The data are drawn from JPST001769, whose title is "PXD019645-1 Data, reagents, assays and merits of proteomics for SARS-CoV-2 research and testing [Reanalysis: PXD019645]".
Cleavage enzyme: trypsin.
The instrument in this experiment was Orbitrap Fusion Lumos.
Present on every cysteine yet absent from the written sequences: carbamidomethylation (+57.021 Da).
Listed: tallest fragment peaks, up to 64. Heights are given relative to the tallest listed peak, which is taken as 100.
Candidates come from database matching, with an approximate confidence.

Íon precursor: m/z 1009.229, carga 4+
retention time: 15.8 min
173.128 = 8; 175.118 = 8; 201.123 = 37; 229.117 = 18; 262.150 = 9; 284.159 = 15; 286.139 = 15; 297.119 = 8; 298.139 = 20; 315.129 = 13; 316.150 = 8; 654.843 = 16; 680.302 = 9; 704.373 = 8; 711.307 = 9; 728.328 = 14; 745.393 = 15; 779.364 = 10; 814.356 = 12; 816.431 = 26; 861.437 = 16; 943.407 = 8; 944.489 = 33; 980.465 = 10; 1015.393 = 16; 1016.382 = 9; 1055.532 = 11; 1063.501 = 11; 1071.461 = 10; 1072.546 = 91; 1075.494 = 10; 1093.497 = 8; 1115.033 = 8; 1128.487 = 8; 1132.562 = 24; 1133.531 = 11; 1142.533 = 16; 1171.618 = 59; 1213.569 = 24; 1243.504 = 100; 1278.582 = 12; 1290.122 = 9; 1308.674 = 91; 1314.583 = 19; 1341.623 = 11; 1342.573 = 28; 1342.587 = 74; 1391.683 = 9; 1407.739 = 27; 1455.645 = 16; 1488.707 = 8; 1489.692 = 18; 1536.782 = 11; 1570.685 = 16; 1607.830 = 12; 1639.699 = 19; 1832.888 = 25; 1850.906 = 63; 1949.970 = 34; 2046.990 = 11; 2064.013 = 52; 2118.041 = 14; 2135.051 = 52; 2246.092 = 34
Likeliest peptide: DLGMM(ox)IHEQGDVIDSIEANVENAEVHVQQANQQLSR 65%; alternatively DLGM(ox)MIHEQGDVIDSIEANVENAEVHVQQANQQLSR 35%
Assigned peaks, assuming the first: [(1243.504, "b11"), (1072.546, "y9"), (1308.674, "y11"), (1850.906, "y16"), (1171.618, "y10"), (2135.051, "y19"), (2064.013, "y18"), (201.123, "a2"), (1949.970, "y17"), (2246.092, "y20-H2O"), (944.489, "y8"), (1342.573, "b12"), (1407.739, "y12"), (816.431, "y7"), (1832.888, "y16-H2O"), (1132.562, "y20++"), (298.139, "int. IDS-H2O"), (1639.699, "b15-H2O"), (1314.583, "a12"), (229.117, "b2"), (654.843, "y11++"), (861.437, "y15++"), (1455.645, "b13"), (1570.685, "b14"), (745.393, "y6"), (286.139, "b3"), (2118.041, "y19-NH3"), (728.328, "b13++"), (315.129, "int. EQG"), (814.356, "b7"), (1607.830, "y14"), (1278.582, "b12-CH4SO"), (1536.782, "y13"), (2046.990, "y18-NH3"), (980.465, "y35++++"), (1071.461, "b9"), (1290.122, "y23++"), (262.150, "y2"), (175.118, "y1"), (704.373, "y12++"), (1128.487, "b10"), (297.119, "int. EQG-H2O"), (943.407, "b8"), (316.150, "int. IDS")]